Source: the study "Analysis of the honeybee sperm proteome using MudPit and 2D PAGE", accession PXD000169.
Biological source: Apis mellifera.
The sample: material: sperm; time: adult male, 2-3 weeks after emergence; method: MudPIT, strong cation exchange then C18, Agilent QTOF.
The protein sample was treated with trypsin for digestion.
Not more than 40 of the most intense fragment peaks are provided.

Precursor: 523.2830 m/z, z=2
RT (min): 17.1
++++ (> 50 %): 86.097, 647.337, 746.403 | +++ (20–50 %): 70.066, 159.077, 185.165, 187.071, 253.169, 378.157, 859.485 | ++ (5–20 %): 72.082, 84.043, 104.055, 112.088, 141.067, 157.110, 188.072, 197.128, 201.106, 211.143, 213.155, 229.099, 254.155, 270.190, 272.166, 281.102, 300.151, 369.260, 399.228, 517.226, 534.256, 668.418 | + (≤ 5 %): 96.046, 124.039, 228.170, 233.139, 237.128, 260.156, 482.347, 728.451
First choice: GEIVIRPMM
Conf.: confident, 99%
Lower-ranked matches: none
Elemental formula: C45H80N12O12S2; Error: +5.2 ppm; Matched intensity: 80%; Organism: Apis mellifera; Termini: one end was not made by the enzyme; Residues whose order the peaks leave open: G1-E2
Identified fragments:
mz,ion
70.07,imm(P)
72.08,imm(V)
84.04,imm(E-H2O)
86.10,imm(L/I)
104.06,imm(M)
112.09,imm(R-NH3)
159.08,a2+
187.07,b2+
188.07,b2+ isotope
201.11,int(PM-CO)
229.10,int(PM)
270.19,int(IR)
272.17,a3+
281.10,y2+
300.15,b3+
369.26,int(VIR)
378.16,y3+
399.23,b4+
482.35,int(IVIR)
517.23,y4-NH3+
534.26,y4+
647.34,y5+
668.42,b6+
746.40,y6+
859.49,y7+